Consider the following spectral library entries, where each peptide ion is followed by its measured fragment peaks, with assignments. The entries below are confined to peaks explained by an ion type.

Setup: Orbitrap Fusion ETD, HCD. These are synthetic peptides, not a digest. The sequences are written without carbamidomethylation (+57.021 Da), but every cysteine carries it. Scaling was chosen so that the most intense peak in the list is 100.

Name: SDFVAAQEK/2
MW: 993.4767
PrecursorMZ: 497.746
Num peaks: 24
120.081 67 F immonium
129.102 10 y1-H2O
130.086 4 y1-NH3
147.113 7 y1
171.113 3 int VA
175.071 15 a2
203.066 21 b2
219.149 19 int FV-CO
247.143 7 int FV
258.109 4 int QE
258.144 4 y2-H2O
271.141 4 int AAQ
276.155 7 y2
332.121 3 b3-H2O
350.134 32 b3
386.203 4 y3-H2O
387.187 7 y3-NH3
400.184 4 int AAQE
404.212 7 y3
475.251 22 y4
488.744 3 parent-H2O++
546.288 100 y5
645.355 48 y6
792.424 31 y7
Confidence: confident

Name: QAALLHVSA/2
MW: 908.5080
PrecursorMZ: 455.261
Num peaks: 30
101.071 7 a1
110.071 41 H immonium
172.108 16 a2
177.087 18 y2
183.076 9 b2-NH3
187.107 8 int VS
200.103 8 b2
237.135 15 int HV
251.150 27 int LH
276.155 7 y3
308.681 100 b6-H2O++
350.218 24 int LHV
358.216 26 b7-H2O++
364.234 13 int LLH
366.213 13 b4-H2O
367.195 8 b4-NH3
401.731 21 b8-H2O++
413.213 25 y4
435.268 12 int ALLH
437.252 15 int LHVS
446.256 33 parent-H2O++
463.304 8 int LLHV
479.297 40 b5-H2O
480.293 7 b5-H2O isotope
526.298 29 y5
616.356 22 b6-H2O
617.344 19 b6-NH3
621.372 7 y6-H2O
639.382 14 y6
710.421 14 y7
Confidence: confident

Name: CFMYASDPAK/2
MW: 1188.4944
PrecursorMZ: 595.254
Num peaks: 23
104.053 4 M immonium
120.081 5 F immonium
129.102 8 y1-H2O
130.086 3 y1-NH3
133.043 12 a1
136.076 5 Y immonium
147.113 10 y1
169.097 3 int PA
218.150 4 y2
267.115 4 int MY-CO
280.111 100 a2
295.110 3 int MY
297.191 4 y3-H2O
308.106 51 b2
315.202 64 y3
430.229 6 y4
437.167 3 int YASD
439.147 26 b3
517.262 14 y5
588.298 30 y6
751.361 54 y7
882.402 69 y8
1029.475 8 y9
Confidence: confident

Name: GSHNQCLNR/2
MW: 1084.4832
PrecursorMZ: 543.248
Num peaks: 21
110.071 24 H immonium
175.118 12 y1
225.098 2 int SH
252.108 7 int HN
264.109 14 b3-H2O
282.119 22 b3
289.161 9 y2
396.160 13 b4
402.244 8 y3
462.710 13 y7-NH3++
471.221 100 y7++
514.738 17 y8++
524.221 10 b5
534.243 26 parent-H2O++
534.738 48 parent-NH3++
562.273 20 y4
673.313 3 y5-NH3
690.335 34 y5
787.348 12 y6-NH3
804.376 91 y6
911.373 3 b8
Confidence: confident